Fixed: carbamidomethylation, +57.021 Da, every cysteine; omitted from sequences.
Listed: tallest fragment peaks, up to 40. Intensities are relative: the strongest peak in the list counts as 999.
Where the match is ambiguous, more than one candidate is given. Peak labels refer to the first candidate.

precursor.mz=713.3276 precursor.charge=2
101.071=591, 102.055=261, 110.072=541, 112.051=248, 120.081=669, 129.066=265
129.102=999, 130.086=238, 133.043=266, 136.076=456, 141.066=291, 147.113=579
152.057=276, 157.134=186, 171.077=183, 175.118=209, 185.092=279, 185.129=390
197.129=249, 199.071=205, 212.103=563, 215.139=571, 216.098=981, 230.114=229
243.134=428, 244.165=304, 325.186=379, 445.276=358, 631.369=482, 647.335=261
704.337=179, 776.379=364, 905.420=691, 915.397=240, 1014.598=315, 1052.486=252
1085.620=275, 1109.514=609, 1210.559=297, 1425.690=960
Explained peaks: y1 +K (147.113), y5 (445.276), y7 +SD (647.335), y8 +E (776.379), y9 +E (905.420), y10 +F (1052.486), y11 +G (1109.514), y12 +T (1210.559), b2 +TN (216.098), y1-H2O (129.102), y1-NH3 (130.086), b2-NH3 (199.071), Imm-E (102.055), Imm-F (120.081)
Assignment: TNTGFEESDGGALK (confidence 0.99)
Elemental formula: C59H92N16O25 | Monoisotopic mass: 1424.6420 Da | Taxon: Mus musculus | Neutral mass: 1424.641 Da | Order not fixed by the main ion series: T1-N2, S8-D9, G10-L13

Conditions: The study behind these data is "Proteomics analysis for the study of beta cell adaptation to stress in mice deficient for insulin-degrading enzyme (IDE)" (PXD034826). The sample analysed here came from Mus musculus. The sample: strain: NOD; material: pancreatic islets. Digestion protease: trypsin. The instrument used was timsTOF. Peaks come from MaxQuant's processed lists, in which most multiply charged fragments are given as 1+.